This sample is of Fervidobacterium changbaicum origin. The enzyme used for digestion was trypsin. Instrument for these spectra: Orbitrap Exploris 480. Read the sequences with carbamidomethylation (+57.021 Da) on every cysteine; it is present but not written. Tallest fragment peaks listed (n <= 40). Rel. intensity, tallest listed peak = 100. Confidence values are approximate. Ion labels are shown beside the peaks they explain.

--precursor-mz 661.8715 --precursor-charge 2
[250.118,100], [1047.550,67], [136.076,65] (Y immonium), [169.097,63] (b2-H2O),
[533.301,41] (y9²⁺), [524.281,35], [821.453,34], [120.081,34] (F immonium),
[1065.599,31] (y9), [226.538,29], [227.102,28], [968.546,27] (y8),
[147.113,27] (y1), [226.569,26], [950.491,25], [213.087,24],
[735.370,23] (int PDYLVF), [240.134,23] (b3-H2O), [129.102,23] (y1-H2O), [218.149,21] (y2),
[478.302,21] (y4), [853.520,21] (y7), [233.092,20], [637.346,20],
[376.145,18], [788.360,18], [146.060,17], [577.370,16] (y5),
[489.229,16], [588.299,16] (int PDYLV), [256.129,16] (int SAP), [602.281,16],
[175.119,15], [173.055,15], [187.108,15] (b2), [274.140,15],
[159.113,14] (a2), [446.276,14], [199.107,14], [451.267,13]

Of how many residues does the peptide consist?
12 residues.

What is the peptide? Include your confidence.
{"VSAPDYLVFIAK": "firm, 99%"}

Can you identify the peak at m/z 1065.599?
What appears at m/z 1065.599 is y9, namely the last 9 residues (PDYLVFIAK), charge 1+.

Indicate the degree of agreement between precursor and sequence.
The error is +0.2 ppm relative to the theoretical m/z of 661.8714.

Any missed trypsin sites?
There are none.